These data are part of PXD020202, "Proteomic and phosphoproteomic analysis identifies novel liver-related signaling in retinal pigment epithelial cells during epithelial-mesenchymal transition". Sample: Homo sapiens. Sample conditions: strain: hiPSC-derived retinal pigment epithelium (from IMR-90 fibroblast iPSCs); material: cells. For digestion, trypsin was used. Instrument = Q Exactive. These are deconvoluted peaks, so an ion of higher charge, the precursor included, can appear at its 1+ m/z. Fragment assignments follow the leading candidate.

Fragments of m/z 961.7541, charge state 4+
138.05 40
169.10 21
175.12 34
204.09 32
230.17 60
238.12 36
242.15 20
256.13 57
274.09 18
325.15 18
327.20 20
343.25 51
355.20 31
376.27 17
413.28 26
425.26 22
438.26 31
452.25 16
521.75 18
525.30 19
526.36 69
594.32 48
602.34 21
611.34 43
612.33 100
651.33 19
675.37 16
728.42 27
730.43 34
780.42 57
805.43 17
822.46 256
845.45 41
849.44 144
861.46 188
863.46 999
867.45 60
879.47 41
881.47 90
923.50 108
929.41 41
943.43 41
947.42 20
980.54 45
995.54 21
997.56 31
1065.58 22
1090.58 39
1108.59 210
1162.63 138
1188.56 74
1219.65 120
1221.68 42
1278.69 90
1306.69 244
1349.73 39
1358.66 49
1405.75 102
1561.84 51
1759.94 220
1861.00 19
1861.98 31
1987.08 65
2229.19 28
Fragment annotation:
ion	m/z
y1 +R	175.12
y3 +HL	425.26
y7	822.46
y8 +T	923.50
y10 +AA	1065.58
y11 +P	1162.63
y12 +G	1219.65
y13 +S	1306.69
y14 +V	1405.75
y16 +GV	1561.84
y18 +PT	1759.94
y19 +T	1861.00
y23	2229.19
b2 +(tmt)-AH	438.26
b3 +S	525.30
b4 +S	612.33
b5++ +P	355.20
b6 +A	780.42
b7 +S	867.45
b8 +L	980.54
b9 +Q	1108.59
b10 +L	1221.68
b10++	611.34
b11 +G	1278.69
b12 +A	1349.73
b12++	675.37
y7-NH3	805.43
b4-H2O	594.32
b7-H2O	849.44
b9-H2O	1090.58
b10-H2O++	602.34
b19-H3PO4	1987.08
int. PA	169.10
int. SPA-H2O	238.12
int. LQ	242.15
int. SPA	256.13
intact tag	230.17
Best hit: (tmt)-AHSSPASLQLGAVS(ph)PGTLTPTGVVSGPAATPTAQHLR - 60%; (tmt)-AHSSPASLQLGAVSPGTLT(ph)PTGVVSGPAATPTAQHLR - 30%; (tmt)-AHSSPASLQLGAVSPGT(ph)LTPTGVVSGPAATPTAQHLR - 5%
The doubt is over which residue is modified.
Source protein: Transcriptional coactivator YAP1 (YAP1, P46937)
Residues: 125-161